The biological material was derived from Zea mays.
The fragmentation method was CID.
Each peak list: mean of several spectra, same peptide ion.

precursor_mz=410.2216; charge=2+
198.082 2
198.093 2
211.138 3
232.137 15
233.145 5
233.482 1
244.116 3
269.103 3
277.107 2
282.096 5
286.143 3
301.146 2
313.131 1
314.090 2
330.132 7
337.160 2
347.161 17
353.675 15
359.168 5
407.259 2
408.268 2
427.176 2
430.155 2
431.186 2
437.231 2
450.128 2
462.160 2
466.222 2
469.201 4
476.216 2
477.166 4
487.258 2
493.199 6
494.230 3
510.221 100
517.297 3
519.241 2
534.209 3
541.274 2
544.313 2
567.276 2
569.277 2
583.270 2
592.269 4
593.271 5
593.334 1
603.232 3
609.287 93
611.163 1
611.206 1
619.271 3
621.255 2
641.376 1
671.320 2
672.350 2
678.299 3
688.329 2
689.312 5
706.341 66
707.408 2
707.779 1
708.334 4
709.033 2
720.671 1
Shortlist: {"LPVYDGR": 0.99}
Mods: none | Chemical formula: C37H58N10O11 | Matched intensity: 74% | Residues the ladder does not order: G6-R7
Fragment annotation: y2 (232.137), y3 (347.161), y4 (510.221), y5 (609.287), y6 (706.341), y6(2+) (353.675), b2 (211.138), y3-17 (330.132), y4-17 (493.199), y5-17 (592.269), y6-18 (688.329), y6-17 (689.312), y2 13C (233.145)